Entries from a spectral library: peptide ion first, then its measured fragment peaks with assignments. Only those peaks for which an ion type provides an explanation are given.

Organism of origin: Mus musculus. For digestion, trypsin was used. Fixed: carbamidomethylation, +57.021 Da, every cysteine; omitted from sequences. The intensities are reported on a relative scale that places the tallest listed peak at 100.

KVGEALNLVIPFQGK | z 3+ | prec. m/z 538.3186
101.071	4	immonium Q
120.081	7	immonium F
129.102	27	y1-H2O
147.113	4	y1
204.133	7	y2
217.133	9	PF-CO internal
228.133	5	LN internal
245.128	9	PF internal
288.661	16	y5++
314.182	12	y3-H2O
315.165	15	y3-NH3
332.192	18	y3
356.703	5	b7++
373.186	21	PFQ internal
413.245	6	b8++
430.207	5	PFQG internal
479.262	14	y4
485.274	10	b5
576.313	100	y5
598.355	13	b6
689.396	39	y6
695.372	10	b7-NH3
712.397	42	b7
788.467	8	y7
797.487	6	a8
808.450	6	b8-NH3
825.482	40	b8
907.529	4	b9-NH3
924.551	18	b9
Estimated confidence: firm

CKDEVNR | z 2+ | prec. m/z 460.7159
102.055	6	immonium E
133.043	21	a1
158.092	7	y1-NH3
175.119	28	y1
271.121	9	b2-H2O
272.103	16	b2-NH3
272.135	6	y2-NH3
289.132	9	b2
289.163	6	y2
380.698	21	y6++
388.227	20	y3
451.712	14	prec-H2O++
452.201	13	prec-NH3++
517.271	27	y4
614.294	5	y5-H2O
632.298	100	y5
760.390	10	y6
Estimated confidence: firm

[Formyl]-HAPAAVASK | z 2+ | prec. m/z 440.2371
110.071	62	immonium H
129.102	72	y1-H2O
130.087	27	y1-NH3
147.113	40	y1
166.061	100	b1
209.104	40	a2
219.087	21	b2-H2O
234.144	19	y2
237.098	40	b2
240.135	20	APA internal
305.181	25	y3
431.233	26	prec-H2O++
643.377	68	y7
Estimated confidence: good